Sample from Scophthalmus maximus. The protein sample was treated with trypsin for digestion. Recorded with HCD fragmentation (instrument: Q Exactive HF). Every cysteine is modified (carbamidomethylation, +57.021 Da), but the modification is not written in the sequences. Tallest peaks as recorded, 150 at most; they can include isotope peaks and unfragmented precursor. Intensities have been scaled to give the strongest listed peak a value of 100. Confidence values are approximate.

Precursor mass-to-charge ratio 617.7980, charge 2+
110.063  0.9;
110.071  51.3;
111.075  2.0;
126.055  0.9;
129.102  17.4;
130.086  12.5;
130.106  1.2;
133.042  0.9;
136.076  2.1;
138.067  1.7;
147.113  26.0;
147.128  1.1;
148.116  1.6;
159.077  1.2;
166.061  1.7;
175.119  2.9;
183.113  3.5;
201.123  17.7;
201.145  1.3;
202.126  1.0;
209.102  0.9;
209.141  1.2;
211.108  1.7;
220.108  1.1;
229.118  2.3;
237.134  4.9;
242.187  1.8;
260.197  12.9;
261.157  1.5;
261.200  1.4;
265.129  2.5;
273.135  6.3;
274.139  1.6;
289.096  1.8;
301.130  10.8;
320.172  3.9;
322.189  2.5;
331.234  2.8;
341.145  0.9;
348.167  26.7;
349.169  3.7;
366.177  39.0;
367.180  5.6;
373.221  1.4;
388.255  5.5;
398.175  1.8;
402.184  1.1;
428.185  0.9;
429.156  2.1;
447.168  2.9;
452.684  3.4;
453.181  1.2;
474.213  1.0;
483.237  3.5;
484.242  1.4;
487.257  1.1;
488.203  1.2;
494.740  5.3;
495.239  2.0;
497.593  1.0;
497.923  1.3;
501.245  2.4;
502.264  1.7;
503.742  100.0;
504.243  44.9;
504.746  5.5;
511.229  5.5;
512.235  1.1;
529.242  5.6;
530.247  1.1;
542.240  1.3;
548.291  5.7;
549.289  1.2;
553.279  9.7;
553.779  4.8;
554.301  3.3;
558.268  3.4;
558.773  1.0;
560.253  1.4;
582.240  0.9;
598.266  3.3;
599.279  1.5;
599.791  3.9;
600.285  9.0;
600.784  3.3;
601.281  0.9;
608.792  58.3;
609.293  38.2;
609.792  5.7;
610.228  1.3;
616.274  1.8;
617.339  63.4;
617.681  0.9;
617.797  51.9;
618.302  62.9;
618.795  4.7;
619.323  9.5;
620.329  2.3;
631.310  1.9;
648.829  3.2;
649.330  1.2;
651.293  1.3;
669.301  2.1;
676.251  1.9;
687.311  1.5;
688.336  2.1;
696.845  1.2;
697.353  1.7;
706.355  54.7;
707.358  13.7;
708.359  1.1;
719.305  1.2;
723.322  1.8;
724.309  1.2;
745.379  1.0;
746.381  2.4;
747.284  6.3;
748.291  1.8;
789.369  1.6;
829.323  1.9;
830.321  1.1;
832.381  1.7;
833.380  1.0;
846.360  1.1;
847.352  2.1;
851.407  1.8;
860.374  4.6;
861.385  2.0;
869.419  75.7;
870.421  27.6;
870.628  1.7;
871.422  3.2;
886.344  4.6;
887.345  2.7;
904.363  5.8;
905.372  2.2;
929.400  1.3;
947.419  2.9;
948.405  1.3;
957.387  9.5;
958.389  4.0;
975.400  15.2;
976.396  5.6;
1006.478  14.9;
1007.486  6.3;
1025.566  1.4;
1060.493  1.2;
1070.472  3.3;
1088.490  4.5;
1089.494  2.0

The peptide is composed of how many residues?
Residues: 11.

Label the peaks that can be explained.
147.113 -> y1 +K | 260.197 -> y2 +L | 331.234 -> y3 +A | 388.255 -> y4 +G | 548.291 -> y5 +C | 706.355 -> y7 +SA | 869.419 -> y8 +Y | 1006.478 -> y9 +H | 503.742 -> y9²⁺ | 553.279 -> y10²⁺ +V | 229.118 -> b2 +EV | 366.177 -> b3 +H | 529.242 -> b4 +Y | 687.311 -> b6 +SA | 904.363 -> b8 +CG | 452.684 -> b8²⁺ | 975.400 -> b9 +A | 488.203 -> b9²⁺ | 1088.490 -> b10 +L | 129.102 -> y1-H2O | 130.086 -> y1-NH3 | 242.187 -> y2-H2O | 851.407 -> y8-H2O | 494.740 -> y9-H2O²⁺ | 211.108 -> b2-H2O | 348.167 -> b3-H2O | 511.229 -> b4-H2O | 598.266 -> b5-H2O | 669.301 -> b6-H2O | 829.323 -> b7-H2O | 886.344 -> b8-H2O | 957.387 -> b9-H2O | 1070.472 -> b10-H2O | 201.123 -> a2 | 501.245 -> a4 | 1060.493 -> a10 | 608.792 -> parent-H2O²⁺ | 617.797 -> parent²⁺ | 159.077 -> int SA | 209.141 -> int VH-CO | 237.134 -> int VH | 273.135 -> int HY-CO | 289.096 -> int ACG | 301.130 -> int HY | 402.184 -> int CGAL | 110.071 -> Imm-H | 133.042 -> Imm-C(cam) | 136.076 -> Imm-Y | 111.075 -> Imm-H iso1 | 130.106 -> y1-H2O iso1 | 148.116 -> y1 iso1 | 202.126 -> a2 iso1 | 261.200 -> y2 iso1 | 274.139 -> int HY-CO iso1 | 349.169 -> b3-H2O iso1 | 367.180 -> b3 iso1 | 495.239 -> y9-H2O²⁺ iso1 | 504.243 -> y9²⁺ iso1 | 504.746 -> y9²⁺ iso2 | 512.235 -> b4-H2O iso1 | 530.247 -> b4 iso1 | 549.289 -> y5 iso1 | 553.779 -> y10²⁺ iso1 | 609.293 -> parent-H2O²⁺ iso1 | 609.792 -> parent-H2O²⁺ iso2 | 618.302 -> parent²⁺ iso1 | 707.358 -> y7 iso1 | 708.359 -> y7 iso2 | 830.321 -> b7-H2O iso1 | 870.421 -> y8 iso1 | 871.422 -> y8 iso2 | 887.345 -> b8-H2O iso1 | 905.372 -> b8 iso1 | 958.389 -> b9-H2O iso1 | 976.396 -> b9 iso1 | 1007.486 -> y9 iso1 | 1089.494 -> b10 iso1

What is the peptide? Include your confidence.
EVHYSACGALK [99%]